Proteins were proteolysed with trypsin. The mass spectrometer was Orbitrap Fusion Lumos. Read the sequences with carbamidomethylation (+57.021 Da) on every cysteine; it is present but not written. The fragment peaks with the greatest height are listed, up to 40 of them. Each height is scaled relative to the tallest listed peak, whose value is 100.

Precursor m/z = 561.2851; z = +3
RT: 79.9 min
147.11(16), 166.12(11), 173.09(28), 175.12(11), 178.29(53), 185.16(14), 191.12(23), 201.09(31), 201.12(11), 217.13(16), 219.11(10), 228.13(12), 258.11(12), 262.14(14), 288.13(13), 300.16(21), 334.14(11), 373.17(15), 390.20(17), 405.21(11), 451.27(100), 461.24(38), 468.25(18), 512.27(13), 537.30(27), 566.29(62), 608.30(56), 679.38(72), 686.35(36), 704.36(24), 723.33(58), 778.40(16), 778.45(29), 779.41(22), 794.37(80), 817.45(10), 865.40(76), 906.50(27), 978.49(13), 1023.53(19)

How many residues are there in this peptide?
It has 16 residues.

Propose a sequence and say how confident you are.
  FASVLGEIAADFAQDK	99%

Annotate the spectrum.
794.37	y(7)
865.40	y(8)
723.33	y(6)
608.30	y(5)
461.24	y(4)
686.35	b(7)-H2O
704.36	b(7)
191.12	a(2)
300.16	internal LGE
390.20	y(3)
147.11	y(1)
373.17	y(3)-NH3
262.14	y(2)
978.49	y(9)
288.13	b(3)-H2O
258.11	internal AAD
334.14	internal ADF
405.21	b(4)
817.45	b(8)
219.11	b(2)

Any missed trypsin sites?
Missed sites: 0.

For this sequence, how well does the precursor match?
Taking 561.2859 as the calculated m/z, the error equals -1.4 ppm.

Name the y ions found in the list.
y1, y2, y3, y4, y5, y6, y7, y8 and y9.

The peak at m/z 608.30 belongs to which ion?
m/z 608.30: y(5), the last 5 residues (FAQDK), charge 1+.